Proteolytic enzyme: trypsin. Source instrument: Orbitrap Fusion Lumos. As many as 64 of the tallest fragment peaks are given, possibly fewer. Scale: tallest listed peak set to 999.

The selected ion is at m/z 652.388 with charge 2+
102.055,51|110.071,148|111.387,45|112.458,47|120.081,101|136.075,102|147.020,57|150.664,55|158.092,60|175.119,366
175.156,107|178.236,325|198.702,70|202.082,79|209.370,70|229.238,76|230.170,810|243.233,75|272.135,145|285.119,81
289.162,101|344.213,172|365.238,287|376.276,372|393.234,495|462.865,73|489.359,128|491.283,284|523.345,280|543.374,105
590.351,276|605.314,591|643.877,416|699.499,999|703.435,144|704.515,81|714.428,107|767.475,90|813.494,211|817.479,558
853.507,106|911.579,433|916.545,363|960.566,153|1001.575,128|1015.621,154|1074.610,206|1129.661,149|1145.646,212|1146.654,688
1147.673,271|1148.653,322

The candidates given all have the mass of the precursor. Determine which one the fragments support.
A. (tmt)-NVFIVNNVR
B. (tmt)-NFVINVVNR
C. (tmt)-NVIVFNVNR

Answer: B

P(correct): 99%
Fragment matches:
ion	m/z
y_1	175.119
y_2	289.162
y_6	714.428
y_7	813.494
y_8	960.566
b_1	344.213
b_2	491.283
b_3	590.351
b_4	703.435
b_5	817.479
b_6	916.545
b_7	1015.621
b_8	1129.661
y_1-NH3	158.092
y_2-NH3	272.135
precursor-NH3++	643.877
imm. F	120.081
whole tag	230.170